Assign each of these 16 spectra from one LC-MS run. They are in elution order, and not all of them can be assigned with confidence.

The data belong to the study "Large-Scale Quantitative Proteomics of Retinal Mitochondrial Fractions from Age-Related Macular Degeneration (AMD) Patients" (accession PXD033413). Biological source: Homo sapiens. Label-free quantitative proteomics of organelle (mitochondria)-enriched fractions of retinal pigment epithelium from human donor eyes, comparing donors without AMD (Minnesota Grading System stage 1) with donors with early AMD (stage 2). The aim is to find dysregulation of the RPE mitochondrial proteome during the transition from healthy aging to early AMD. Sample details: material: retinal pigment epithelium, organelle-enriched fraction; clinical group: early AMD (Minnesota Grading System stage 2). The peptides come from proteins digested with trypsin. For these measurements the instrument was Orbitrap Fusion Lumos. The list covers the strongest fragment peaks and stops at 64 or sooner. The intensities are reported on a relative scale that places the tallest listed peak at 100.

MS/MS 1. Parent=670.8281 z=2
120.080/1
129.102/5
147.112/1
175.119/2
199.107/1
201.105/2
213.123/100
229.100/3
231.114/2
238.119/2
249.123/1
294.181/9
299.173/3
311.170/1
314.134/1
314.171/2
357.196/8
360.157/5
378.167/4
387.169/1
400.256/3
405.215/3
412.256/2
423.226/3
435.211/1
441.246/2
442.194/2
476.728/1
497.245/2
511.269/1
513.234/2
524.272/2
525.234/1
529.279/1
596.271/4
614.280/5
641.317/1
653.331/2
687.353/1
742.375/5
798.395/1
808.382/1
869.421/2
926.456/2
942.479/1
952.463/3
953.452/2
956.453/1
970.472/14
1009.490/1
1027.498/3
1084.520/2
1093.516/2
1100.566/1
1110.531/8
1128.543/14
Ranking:
1. GTPMKPN[Deamidated]TQATPP [tentative]
2. GTPMKPNTQ[Deamidated]ATPP [doubtful]
Matched peaks (first sequence): y2 (213.123); y3 (314.171); b4 (387.169); b9 (956.453); b10 (1027.498); b11 (1128.543); y8-18 (808.382); b3-18 (238.119); b5-18 (497.245); b10-18 (1009.490); b11-18 (1110.531); internal TP (199.107); internal PM-28 (201.105); internal PM (229.100); internal PN[Deamidated]T (314.134); internal PMK (357.196); internal PN[Deamidated]TQ (442.194); internal PN[Deamidated]TQA (513.234); internal PN[Deamidated]TQAT (614.280)

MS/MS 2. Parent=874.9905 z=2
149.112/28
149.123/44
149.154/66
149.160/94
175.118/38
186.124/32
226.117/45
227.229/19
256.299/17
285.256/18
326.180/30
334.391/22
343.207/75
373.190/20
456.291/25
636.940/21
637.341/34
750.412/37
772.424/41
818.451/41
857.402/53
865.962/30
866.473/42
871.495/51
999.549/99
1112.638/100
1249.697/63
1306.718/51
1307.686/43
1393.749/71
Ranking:
1. LGK[Carbamidomethyl]SGHLQVNTTLPAR [leaning]
Matched peaks: y1 (175.118); y3 (343.207); y4 (456.291); y7 (772.424); y8 (871.495); y9 (999.549); y10 (1112.638); y11 (1249.697); y12 (1306.718); y13 (1393.749); y15^2 (818.451); b6 (637.341); y3-17 (326.180); precursor-17^2 (866.473)

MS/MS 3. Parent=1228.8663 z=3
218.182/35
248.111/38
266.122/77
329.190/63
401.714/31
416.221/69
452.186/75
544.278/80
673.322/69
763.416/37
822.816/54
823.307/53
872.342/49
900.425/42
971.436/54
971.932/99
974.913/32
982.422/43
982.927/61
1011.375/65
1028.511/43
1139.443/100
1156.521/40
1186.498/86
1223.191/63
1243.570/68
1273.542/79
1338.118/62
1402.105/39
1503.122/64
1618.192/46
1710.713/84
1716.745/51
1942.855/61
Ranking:
1. GAHGETEAEEGAPEGAEVPQGGEETSGAQQVEGASPGR and a sodium ion in place of a proton (+21.982 Da), position not fixed by the fragments [tentative]
Matched peaks: y3 (329.190); y4 (416.221); y6 (544.278); y7 (673.322); y10 (1028.511); y18 (1716.745); y20^2 (971.436); y26^2 (1273.542); y29^2 (1402.105); b3 (266.122); b5 (452.186); b10 (1011.375); b12 (1139.443); b17^2 (822.816); b18^2 (872.342); b3-18 (248.111); precursor-17^3 (1223.191); y20^2+i (971.932)

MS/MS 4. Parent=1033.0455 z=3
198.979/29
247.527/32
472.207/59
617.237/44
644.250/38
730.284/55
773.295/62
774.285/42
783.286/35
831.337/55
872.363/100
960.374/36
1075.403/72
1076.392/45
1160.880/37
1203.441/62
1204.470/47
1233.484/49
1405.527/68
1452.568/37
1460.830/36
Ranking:
1. C[Pyro-carbamidomethyl]IYSHEVC[Carbamidomethyl]NGVDDC[Carbamidomethyl]GDGTDETEEHC[Carbamidomethyl]R [doubtful]
Matched peaks: y3 (472.207); y5 (730.284); y6 (831.337); y7 (960.374); y8 (1075.403); y10 (1233.484); y10^2 (617.237); y12 (1405.527); y13^2 (783.286); b5 (644.250); b6 (773.295); b7 (872.363); b10 (1203.441); y13-18^2 (774.285)

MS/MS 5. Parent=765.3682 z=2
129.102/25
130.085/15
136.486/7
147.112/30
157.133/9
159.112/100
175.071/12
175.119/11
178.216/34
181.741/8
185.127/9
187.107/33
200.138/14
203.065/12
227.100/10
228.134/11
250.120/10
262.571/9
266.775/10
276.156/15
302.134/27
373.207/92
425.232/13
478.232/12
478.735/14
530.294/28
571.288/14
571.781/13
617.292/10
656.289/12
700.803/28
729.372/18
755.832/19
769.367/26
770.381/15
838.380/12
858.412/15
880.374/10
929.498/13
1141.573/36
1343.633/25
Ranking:
1. SVDSPDSLENIPEK [confident]
PTMs: none; Organism: Homo sapiens
Matched peaks: y1 (147.112); y2 (276.156); y3 (373.207); y6 (729.372); y8 (929.498); y10 (1141.573); y10^2 (571.288); y12 (1343.633); b2 (187.107); b3 (302.134); y1-18 (129.102); y1-17 (130.085); a2 (159.112); internal DS-28 (175.071); internal NI-28 (200.138); internal DS (203.065); internal PE (227.100); internal NI (228.134); internal PDSLEN (656.289)

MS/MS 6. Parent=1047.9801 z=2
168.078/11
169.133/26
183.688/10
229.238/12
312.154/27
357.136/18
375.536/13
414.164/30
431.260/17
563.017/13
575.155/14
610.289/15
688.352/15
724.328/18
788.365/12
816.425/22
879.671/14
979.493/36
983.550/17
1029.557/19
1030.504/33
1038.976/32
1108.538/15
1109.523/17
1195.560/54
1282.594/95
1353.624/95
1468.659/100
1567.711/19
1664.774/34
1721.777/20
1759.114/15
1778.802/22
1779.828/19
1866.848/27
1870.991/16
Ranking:
1. QTSGGPVDASSEYQQELE[Methyl]R [leaning]
2. QTSGGPVDASSEYQQELER[Methyl] [doubtful]
Organism: Homo sapiens
Matched peaks (first sequence): y3 (431.260); y5 (688.352); y6 (816.425); y7 (979.493); y8 (1108.538); y9 (1195.560); y10 (1282.594); y11 (1353.624); y12 (1468.659); y13 (1567.711); y14 (1664.774); y15 (1721.777); y16 (1778.802); b4-17 (357.136); b5-17 (414.164); b7-17 (610.289); b8-18 (724.328); precursor-18^2 (1038.976); internal PVD (312.154)

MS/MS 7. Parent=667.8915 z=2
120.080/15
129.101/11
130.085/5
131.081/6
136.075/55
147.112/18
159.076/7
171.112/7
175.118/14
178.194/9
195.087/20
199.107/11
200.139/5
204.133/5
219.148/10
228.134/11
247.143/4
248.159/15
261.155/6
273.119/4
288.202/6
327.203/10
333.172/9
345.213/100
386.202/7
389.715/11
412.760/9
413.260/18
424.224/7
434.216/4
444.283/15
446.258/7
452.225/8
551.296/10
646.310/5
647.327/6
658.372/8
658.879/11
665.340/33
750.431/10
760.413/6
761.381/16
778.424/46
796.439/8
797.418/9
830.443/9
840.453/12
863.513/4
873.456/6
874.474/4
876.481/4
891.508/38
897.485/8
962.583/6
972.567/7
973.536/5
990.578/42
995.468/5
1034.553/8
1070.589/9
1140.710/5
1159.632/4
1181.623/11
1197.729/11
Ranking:
1. HGGSIVNIIVPTK [confident]
PTMs: none; Organism: Homo sapiens
Matched peaks: y1 (147.112); y2 (248.159); y3 (345.213); y4 (444.283); y11 (1140.710); y12 (1197.729); b2 (195.087); b5 (452.225); b6 (551.296); b7 (665.340); b7^2 (333.172); b8 (778.424); b8^2 (389.715); b9 (891.508); b9^2 (446.258); b10 (990.578); y1-18 (129.101); y1-17 (130.085); y3-18 (327.203); b5-18 (434.216); b7-18 (647.327); b8-18 (760.413); b9-17 (874.474); b10-18 (972.567); b10-17 (973.536); b11-17 (1070.589); a8 (750.431); a9 (863.513); a10 (962.583); precursor-18^2 (658.879); internal PT-28 (171.112); internal PT (199.107); internal NI-28 (200.139); internal NI (228.134)

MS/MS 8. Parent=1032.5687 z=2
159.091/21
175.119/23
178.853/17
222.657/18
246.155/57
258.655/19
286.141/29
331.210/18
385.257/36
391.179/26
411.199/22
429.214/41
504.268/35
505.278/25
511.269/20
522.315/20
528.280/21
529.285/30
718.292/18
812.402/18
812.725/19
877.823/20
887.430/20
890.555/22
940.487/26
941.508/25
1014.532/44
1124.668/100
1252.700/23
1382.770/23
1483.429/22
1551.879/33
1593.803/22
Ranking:
1. N[Deamidated]AVVQGLEQPHGLVVHPLR [fairly confident]
PTMs: deamidation on N1; Organism: Homo sapiens
Matched peaks: y1 (175.119); y3 (385.257); y4 (522.315); y8 (890.555); y10 (1124.668); y14 (1551.879); b3 (286.141); b8 (812.402); b9 (940.487)

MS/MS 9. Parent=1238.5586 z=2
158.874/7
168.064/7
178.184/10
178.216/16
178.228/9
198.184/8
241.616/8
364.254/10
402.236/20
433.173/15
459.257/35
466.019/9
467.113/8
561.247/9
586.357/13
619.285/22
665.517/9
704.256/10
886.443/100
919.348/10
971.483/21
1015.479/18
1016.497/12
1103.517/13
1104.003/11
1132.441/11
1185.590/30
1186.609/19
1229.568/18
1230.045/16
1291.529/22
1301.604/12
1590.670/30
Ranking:
1. C[Carbamidomethyl]KPGYDSQ[Ammonia-loss]GSLDGLEPGLC[Carbamidomethyl]GPGTK [doubtful]
Matched peaks: y4 (402.236); y5 (459.257); y6 (619.285); y9 (886.443); y10 (1015.479); y12 (1185.590); b8 (919.348); b12 (1291.529); b15 (1590.670); precursor-18^2 (1229.568); precursor-17^2 (1230.045); internal PGYD (433.173)

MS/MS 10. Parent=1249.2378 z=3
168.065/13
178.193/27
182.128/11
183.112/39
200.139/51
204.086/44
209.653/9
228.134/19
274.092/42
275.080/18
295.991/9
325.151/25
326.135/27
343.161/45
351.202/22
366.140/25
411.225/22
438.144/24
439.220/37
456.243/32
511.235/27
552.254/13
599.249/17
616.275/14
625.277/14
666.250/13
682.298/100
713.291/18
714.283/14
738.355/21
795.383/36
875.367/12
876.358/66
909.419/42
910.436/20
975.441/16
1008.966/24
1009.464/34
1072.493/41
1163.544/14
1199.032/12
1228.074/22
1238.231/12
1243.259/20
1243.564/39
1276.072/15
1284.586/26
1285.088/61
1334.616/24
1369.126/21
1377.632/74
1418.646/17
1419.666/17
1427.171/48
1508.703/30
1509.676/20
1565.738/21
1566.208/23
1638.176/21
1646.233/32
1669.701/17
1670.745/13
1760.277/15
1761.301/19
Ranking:
1. QVDLC[Carbamidomethyl]NYVSVNGATAHPHIEND[Dehydrated]GTVYNIGNC[Carbamidomethyl]FGK [tentative]
2. QVDLC[Carbamidomethyl]NYVSVNGATAHPHIENDGT[Dehydrated]VYNIGNC[Carbamidomethyl]FGK [doubtful]
3. QVDLC[Carbamidomethyl]NYVSVNGATAHPHIE[Dehydrated]NDGTVYNIGNC[Carbamidomethyl]FGK [doubtful]
Organism: Homo sapiens
Matched peaks (first sequence): y3 (351.202); y4 (511.235); y5 (625.277); y6 (682.298); y7 (795.383); y8 (909.419); y9 (1072.493); y18^2 (1008.966); y21^2 (1163.544); y24^2 (1284.586); y26^2 (1377.632); y27^2 (1427.171); y28^2 (1508.703); y29^2 (1565.738); b2 (228.134); b3 (343.161); b4 (456.243); b5 (616.275); y24-17^2 (1276.072); y26-17^2 (1369.126); y27-17^2 (1418.646); b3-18 (325.151); b3-17 (326.135); b4-17 (439.220); b5-17 (599.249); b6-17 (713.291); b7-18 (875.367); b7-17 (876.358); a2 (200.139); precursor-17^3 (1243.564); internal C[Carbamidomethyl]N (275.080); internal C[Carbamidomethyl]NY (438.144); y18^2+i (1009.464); y24^2+i (1285.088)

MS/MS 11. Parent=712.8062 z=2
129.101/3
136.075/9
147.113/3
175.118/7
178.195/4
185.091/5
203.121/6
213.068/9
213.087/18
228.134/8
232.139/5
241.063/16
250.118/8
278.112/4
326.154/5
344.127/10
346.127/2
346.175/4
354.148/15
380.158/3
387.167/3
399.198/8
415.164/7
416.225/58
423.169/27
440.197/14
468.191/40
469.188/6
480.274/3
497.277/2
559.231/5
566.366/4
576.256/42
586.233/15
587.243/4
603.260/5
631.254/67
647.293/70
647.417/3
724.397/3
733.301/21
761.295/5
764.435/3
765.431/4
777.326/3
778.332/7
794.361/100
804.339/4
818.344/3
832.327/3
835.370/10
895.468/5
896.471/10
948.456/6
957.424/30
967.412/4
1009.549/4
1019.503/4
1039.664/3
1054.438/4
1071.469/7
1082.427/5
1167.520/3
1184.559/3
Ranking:
1. C[Pyro-carbamidomethyl]PLNYFAC[Carbamidomethyl]PSGR [leaning]
Matched peaks: y1 (175.118); y2 (232.139); y4 (416.225); y5 (576.256); y6 (647.293); y7 (794.361); y8 (957.424); y9 (1071.469); y10 (1184.559); b2 (241.063); b3 (354.148); b4 (468.191); b5 (631.254); y4-17 (399.198); y5-17 (559.231); y9-17 (1054.438); y10-17 (1167.520); b6-17 (761.295); b7-17 (832.327); a2 (213.068); a3 (326.154); a4 (440.197); a5 (603.260); internal PS (185.091); internal LN (228.134); internal NY-28 (250.118); internal NY (278.112); Imm-Y (136.075)

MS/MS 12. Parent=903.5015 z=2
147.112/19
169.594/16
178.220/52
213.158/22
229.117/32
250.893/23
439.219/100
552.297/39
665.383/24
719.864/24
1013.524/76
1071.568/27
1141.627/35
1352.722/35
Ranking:
1. EVID[Dehydrated]LLKPDQVEGIQK [doubtful]
Matched peaks: y1 (147.112); y9 (1013.524); y10 (1141.627); b2 (229.117); b4 (439.219); b5 (552.297); b6 (665.383); internal VI (213.158)

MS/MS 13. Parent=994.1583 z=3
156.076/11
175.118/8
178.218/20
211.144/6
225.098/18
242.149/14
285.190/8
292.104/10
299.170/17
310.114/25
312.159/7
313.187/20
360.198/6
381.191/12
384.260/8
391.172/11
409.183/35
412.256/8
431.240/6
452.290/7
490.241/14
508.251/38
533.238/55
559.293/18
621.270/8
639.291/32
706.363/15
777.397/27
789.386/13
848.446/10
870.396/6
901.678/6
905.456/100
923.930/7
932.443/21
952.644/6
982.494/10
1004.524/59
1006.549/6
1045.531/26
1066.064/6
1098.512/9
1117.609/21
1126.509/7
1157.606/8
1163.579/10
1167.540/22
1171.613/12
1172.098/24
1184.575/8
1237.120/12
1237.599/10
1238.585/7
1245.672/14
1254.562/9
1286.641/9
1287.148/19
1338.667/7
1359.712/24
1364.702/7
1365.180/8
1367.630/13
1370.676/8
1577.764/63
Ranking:
1. N[Deamidated]HGVVMPDANKENTLNQLVGAAFGAAGQR [confident]
PTMs: deamidation on N1; Organism: Homo sapiens
Matched peaks: y1 (175.118); y3 (360.198); y4 (431.240); y6 (559.293); y7 (706.363); y8 (777.397); y9 (848.446); y10 (905.456); y11 (1004.524); y12 (1117.609); y13 (1245.672); y14 (1359.712); y24^2 (1237.120); y25^2 (1286.641); y27^2 (1364.702); b3 (310.114); b4 (409.183); b5 (508.251); b6 (639.291); b17^2 (932.443); b3-18 (292.104); b4-18 (391.172); b5-18 (490.241); b17-17^2 (923.930); a2 (225.098); a4 (381.191); internal QL (242.149); internal VGAA (299.170); y25^2+i (1287.148)

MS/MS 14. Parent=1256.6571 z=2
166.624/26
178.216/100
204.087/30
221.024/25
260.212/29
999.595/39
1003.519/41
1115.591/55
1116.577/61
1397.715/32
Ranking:
1. WLRDTYPALPPSARPLEC[Carbamidomethyl]TIR [tentative]
Matched peaks: y9 (1115.591); b8 (1003.519); b9 (1116.577); b12 (1397.715)

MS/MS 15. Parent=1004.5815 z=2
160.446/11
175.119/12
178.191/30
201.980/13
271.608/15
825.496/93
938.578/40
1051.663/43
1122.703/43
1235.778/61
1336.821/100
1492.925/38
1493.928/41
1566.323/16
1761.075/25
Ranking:
1. TM[Oxidation]GPIGVTLALLPLLQQAR [fairly confident]
PTMs: oxidation on M2; Organism: Homo sapiens
Matched peaks: y1 (175.119); y7 (825.496); y8 (938.578); y9 (1051.663); y10 (1122.703); y11 (1235.778); y12 (1336.821); y14 (1492.925); y14+i (1493.928)

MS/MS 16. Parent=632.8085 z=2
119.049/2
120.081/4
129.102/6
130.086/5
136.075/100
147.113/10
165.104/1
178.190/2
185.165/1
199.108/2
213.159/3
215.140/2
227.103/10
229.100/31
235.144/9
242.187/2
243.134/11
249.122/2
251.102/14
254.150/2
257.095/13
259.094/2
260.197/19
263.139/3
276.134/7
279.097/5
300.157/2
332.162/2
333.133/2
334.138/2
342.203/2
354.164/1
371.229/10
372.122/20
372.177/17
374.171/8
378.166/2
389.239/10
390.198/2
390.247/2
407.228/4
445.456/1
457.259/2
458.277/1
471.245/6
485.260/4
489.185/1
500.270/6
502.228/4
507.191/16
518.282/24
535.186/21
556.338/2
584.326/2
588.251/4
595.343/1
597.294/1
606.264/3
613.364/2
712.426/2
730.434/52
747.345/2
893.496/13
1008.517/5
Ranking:
1. C[Pyro-carbamidomethyl]LDYVLEELK [leaning]
Matched peaks: y1 (147.113); y2 (260.197); y3 (389.239); y4 (518.282); y6 (730.434); y7 (893.496); y8 (1008.517); b2 (257.095); b3 (372.122); b4 (535.186); y1-18 (129.102); y1-17 (130.086); y2-18 (242.187); y3-18 (371.229); y4-18 (500.270); y6-18 (712.426); a2 (229.100); a4 (507.191); internal VL-28 (185.165); internal VL (213.159); internal LE-28 (215.140); internal YV-28 (235.144); internal LE (243.134); internal DY-28 (251.102); internal EE (259.094); internal YV (263.139); internal DY (279.097); internal VLE (342.203); internal LEE-18 (354.164); internal LEE (372.177); internal DYV (378.166); internal VLEE (471.245); internal LEEL (485.260); Imm-Y (136.075)